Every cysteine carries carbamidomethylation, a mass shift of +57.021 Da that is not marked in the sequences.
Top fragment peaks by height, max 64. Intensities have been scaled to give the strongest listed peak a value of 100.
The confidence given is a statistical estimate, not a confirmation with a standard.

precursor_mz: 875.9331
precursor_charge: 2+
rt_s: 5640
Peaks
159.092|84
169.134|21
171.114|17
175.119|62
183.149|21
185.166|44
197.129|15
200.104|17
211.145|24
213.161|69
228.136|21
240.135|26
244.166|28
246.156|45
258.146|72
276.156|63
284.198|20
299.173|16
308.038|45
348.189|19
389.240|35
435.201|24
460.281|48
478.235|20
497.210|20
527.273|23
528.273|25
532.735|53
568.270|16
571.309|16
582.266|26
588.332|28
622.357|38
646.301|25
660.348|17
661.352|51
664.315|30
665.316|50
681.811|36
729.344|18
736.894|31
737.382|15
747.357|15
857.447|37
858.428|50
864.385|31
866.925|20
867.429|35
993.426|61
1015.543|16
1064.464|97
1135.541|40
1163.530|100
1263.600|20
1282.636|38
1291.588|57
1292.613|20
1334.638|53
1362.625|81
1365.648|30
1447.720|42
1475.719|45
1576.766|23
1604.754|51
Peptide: YRDWGWEAVQALEK - 98%
PTMs: none; Intensity explained: 58%; Cleavages seen: 9 of 13; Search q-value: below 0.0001; Measured neutral mass: 1749.852 Da; Residues the ladder does not order: Y1-D3, W4-W6
Matched peaks:
276.156	y2
389.240	y3
460.281	y4
588.332	y5
435.201	b3
864.385	b6
993.426	b7
497.210	b7++
1064.464	b8
532.735	b8++
1163.530	b9
582.266	b9++
1291.588	b10
646.301	b10++
1362.625	b11
681.811	b11++
1475.719	b12
1604.754	b13
258.146	y2-H2O
571.309	y5-NH3
1135.541	a9
1263.600	a10
1334.638	a11
1447.720	a12
1576.766	a13
866.925	precursor-H2O++
867.429	precursor-NH3++
171.114	int AV
200.104	int QA
228.136	int VQ
299.173	int AVQ
159.092	W immonium

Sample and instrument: Sample from Bombyx mori. Sample details: material: whole animal; time: pupa, day 3 post-pupation; stage: pupa. Cleavage enzyme: trypsin. Instrument and fragmentation method: Orbitrap Exploris 480, HCD.